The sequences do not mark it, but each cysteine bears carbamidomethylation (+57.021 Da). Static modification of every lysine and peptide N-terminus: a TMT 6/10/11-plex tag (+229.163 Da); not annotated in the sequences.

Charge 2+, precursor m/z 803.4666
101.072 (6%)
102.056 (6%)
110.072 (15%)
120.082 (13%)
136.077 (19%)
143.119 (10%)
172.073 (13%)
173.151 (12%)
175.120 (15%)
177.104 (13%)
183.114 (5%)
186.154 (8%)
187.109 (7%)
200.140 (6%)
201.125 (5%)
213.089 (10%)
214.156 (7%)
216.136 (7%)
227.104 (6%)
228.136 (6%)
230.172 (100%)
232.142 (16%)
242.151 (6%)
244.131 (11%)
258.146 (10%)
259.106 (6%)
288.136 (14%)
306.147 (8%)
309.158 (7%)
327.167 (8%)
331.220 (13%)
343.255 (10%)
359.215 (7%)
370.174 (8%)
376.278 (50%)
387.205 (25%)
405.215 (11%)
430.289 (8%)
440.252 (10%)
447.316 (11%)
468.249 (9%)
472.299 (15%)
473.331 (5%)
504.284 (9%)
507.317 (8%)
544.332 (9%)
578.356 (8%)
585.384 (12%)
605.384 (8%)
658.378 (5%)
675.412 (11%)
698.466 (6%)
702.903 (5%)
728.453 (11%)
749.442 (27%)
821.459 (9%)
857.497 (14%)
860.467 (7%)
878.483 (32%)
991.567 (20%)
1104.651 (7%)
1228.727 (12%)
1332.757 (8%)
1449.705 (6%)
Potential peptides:
* TVNALEPFQ(+0.98)K - 95%
Share of listed intensity explained: 39%; Bond coverage: 7 of 9; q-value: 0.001; Protein: ABC-type transporter, ATPase component: PAAT family (H16_A0475, Q0KEE6); Residues: 46-55; Measured neutral mass: 1604.919 Da
Fragment assignments: imm(E) 102.056; imm(F) 120.082; intact tag 230.172; b(1)+ 331.220; y(1)+ 376.278; b(2)+ 430.289; b(3)+ 544.332; b(5)+ 728.453; y(4)+ 749.442; b(6)+ 857.497; y(5)-H2O+ 860.467; y(5)+ 878.483; y(6)+ 991.567

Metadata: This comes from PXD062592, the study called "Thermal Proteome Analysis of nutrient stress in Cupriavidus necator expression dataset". The sample was taken from Cupriavidus necator H16. Recorded for this sample: strain: H16; material: cells. The protein sample was treated with trypsin for digestion. Spectra from Q Exactive. Fragment peaks have been charge-reduced to 1+ wherever their charge could be determined.